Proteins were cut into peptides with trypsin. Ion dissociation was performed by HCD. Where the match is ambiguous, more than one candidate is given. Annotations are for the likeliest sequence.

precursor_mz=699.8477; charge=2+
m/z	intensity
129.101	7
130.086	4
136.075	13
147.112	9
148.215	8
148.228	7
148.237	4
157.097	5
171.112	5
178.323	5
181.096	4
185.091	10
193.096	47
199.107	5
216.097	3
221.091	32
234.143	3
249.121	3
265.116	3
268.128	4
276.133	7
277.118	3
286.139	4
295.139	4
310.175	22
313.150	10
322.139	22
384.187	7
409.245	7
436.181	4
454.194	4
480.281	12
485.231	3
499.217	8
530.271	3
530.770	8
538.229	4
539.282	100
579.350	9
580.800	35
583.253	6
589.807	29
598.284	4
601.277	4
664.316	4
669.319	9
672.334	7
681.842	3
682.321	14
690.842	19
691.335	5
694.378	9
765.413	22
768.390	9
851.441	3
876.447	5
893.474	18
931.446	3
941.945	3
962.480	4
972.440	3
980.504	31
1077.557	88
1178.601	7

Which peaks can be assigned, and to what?
539.282 -> y10 2+, 1077.557 -> y10, 193.096 -> a2, 580.800 -> y11-H2O 2+, 221.091 -> b2, 980.504 -> y9, 589.807 -> y11 2+, 322.139 -> b3, 310.175 -> y2, 765.413 -> y7, 690.842 -> precursor-H2O 2+, 893.474 -> y8, 136.075 -> immonium Y, 480.281 -> y4, 313.150 -> int. PSQ, 185.091 -> int. PS, 694.378 -> y6, 147.112 -> y1, 579.350 -> y5, 499.217 -> int. PSQAD, 530.770 -> y10-NH3 2+, 129.101 -> y1-H2O, 409.245 -> y3, 384.187 -> int. PSQA, 1178.601 -> y11, 157.097 -> int. PS-CO, 171.112 -> int. VA, 199.107 -> int. TP, 876.447 -> y8-NH3, 691.335 -> precursor-NH3 2+, 295.139 -> int. PSQ-H2O, 598.284 -> int. PSQADV, 268.128 -> int. TPS-H2O, 181.096 -> int. TP-H2O, 130.086 -> y1-NH3, 286.139 -> int. TPS, 265.116 -> int. YT, 530.271 -> y10-H2O 2+, 972.440 -> b10-H2O, 216.097 -> int. SQ

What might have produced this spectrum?
#1 GYTPSQADVAVYK (prob. 99%)

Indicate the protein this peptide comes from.
Elongation factor 1-beta (Rt10032_c10g4307, A0A511KIT1, Rhodotorula toruloides), residues 27 to 39 (not unique: other genes encoding it, 3).

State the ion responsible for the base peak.
m/z 539.282 = y10 2+; the last 10 residues (PSQADVAVYK), charge 2+.